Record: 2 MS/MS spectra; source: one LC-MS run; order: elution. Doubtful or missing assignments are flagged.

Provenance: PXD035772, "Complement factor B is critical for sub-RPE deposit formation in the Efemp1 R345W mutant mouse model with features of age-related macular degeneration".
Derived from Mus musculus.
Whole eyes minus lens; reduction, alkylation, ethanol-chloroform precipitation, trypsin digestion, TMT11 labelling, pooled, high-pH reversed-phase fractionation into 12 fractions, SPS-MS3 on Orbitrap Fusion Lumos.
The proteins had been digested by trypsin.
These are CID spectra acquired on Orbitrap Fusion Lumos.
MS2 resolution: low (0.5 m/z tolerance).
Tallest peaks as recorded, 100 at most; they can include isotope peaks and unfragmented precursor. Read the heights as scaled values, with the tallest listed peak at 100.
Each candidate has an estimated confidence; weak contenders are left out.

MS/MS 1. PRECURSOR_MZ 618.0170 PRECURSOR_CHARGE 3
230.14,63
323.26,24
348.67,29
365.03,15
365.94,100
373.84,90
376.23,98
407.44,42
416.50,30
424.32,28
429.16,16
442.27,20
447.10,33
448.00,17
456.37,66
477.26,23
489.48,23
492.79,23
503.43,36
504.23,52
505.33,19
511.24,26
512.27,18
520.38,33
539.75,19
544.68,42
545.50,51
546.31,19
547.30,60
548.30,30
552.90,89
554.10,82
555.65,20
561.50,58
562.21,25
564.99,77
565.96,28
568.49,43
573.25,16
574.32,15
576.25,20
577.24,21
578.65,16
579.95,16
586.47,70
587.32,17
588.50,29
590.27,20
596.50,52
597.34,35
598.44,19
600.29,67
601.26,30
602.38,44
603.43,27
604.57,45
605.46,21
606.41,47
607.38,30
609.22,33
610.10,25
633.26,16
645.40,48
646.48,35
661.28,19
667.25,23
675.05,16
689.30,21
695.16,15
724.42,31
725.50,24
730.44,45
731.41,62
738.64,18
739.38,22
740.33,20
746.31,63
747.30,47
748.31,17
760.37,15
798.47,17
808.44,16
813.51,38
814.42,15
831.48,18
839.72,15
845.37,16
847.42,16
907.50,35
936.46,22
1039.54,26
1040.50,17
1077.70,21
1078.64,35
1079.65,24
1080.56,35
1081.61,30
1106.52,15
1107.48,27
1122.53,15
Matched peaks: 376.23: y1, 504.23: y2, 633.26: y3, 746.31: y4, 847.42: y5, 424.32: y5²⁺, 564.99: y8²⁺, 695.16: y10²⁺, 724.42: b4, 447.10: b6²⁺, 503.43: b7²⁺, 1106.52: b8, 675.05: b10²⁺, 505.33: y2 13C
Suggested sequence: (+229.16)-PHPYPALTP(+15.99)EQK(+229.16)
Chance of being right: 0.75

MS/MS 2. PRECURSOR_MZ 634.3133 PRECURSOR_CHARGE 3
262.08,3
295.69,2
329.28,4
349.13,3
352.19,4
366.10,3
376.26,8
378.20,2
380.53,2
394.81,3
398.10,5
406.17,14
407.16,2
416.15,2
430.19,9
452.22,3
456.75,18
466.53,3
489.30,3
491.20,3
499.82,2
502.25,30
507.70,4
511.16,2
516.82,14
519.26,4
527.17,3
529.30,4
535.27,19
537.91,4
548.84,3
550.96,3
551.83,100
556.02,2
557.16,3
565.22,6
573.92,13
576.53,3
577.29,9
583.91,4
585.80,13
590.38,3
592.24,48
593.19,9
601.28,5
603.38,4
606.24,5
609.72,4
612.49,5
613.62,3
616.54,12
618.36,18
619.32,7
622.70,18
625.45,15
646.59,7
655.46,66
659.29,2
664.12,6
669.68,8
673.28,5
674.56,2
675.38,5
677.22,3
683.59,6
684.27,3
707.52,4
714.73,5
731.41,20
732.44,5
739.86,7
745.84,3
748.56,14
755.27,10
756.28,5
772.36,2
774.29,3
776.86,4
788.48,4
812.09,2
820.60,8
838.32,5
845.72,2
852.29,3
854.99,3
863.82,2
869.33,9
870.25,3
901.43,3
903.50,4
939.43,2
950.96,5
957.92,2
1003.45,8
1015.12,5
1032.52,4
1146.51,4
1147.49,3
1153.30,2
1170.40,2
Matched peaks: 262.08: y2, 349.13: y3, 406.17: y4, 535.27: y5, 592.24: y6, 755.27: y7, 869.33: y8, 557.16: y10²⁺, 1170.40: y11, 585.80: y11²⁺, 519.26: b2, 618.36: b3, 731.41: b4, 788.48: b5, 903.50: b6, 1032.52: b7, 516.82: b7²⁺, 1146.51: b8, 573.92: b8²⁺, 655.46: b9²⁺, 748.56: b11²⁺, 590.38: a3, 407.16: y4 13C, 593.19: y6 13C, 619.32: b3 13C, 732.44: b4 13C, 756.28: y7 13C, 870.25: y8 13C, 1147.49: b8 13C
Suggested sequence: (+229.16)-W(+3.99)VVIGDENYGEGSSR
Chance of being right: 0.85